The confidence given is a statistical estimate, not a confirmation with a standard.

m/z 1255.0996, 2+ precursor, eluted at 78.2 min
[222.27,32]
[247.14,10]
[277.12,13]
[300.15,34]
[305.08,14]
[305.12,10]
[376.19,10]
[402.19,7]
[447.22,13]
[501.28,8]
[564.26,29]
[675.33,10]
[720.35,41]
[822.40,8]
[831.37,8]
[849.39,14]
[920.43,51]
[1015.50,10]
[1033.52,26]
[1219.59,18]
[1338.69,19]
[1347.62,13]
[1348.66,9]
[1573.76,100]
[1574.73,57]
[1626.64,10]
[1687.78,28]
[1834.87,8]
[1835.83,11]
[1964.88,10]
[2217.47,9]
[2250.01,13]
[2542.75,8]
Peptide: GLEFVEFNPEGAWLAEGVDSNTK
Conf.: 0.99
Mods: none
Matched intensity: 61%
Bond coverage: 10 of 22
From protein: DUF866 domain protein (SMACR_06259, A0A8S8ZHK9)
Protein's organism: Sordaria macrospora
Precursor neutral mass: 2508.185 Da
Stretches of unproven order: G1-E3, V5-E6, P9-A12, W13-L14, G17-V18, D19-K23
Labelled peaks:
247.14  int. FV
277.12  int. EF
300.15  b3+
376.19  int. EFV
447.22  b4+
564.26  y5+
675.33  b6+
720.35  y7+
822.40  b7+
831.37  y8-H2O+
849.39  y8+
920.43  y9+
1015.50  b9-H2O+
1219.59  y11+
1573.76  y15+
1687.78  y16+
1834.87  y17+

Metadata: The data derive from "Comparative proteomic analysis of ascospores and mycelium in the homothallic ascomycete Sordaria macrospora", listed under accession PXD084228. Source species: Sordaria macrospora. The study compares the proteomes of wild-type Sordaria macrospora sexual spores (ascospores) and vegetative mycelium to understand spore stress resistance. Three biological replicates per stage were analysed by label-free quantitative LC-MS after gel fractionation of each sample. Conditions of this sample: genotype: wild type; medium: SWG medium. Enzyme used for proteolysis: trypsin. Acquisition details: instrument Q Exactive HF, fragmentation HCD.